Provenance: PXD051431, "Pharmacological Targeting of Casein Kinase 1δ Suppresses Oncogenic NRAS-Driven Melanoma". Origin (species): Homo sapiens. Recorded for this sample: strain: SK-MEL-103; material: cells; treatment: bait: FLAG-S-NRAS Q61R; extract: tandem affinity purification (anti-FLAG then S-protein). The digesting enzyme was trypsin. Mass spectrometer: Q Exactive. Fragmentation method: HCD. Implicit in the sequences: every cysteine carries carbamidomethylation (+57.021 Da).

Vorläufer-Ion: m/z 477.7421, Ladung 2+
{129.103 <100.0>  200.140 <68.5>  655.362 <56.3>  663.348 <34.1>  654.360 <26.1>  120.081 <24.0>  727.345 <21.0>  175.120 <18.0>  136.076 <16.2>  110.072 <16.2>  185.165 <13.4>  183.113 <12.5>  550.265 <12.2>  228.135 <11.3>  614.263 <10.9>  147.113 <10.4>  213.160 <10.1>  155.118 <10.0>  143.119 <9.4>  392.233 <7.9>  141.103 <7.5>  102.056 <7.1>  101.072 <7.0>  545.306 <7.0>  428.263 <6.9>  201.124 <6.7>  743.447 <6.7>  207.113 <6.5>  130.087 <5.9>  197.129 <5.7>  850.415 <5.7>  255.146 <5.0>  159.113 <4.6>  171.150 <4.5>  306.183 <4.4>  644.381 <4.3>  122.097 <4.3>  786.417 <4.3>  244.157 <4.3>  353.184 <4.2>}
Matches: {"NIIEM(ox)YR": "uncertain, 45%"}
Identified fragments: {"175.12": "y1", "614.26": "y4", "727.35": "y5", "228.14": "b2", "550.27": "y4-CH4SO", "663.35": "y5-CH4SO", "200.14": "a2", "102.06": "imm(E)", "136.08": "imm(Y)"}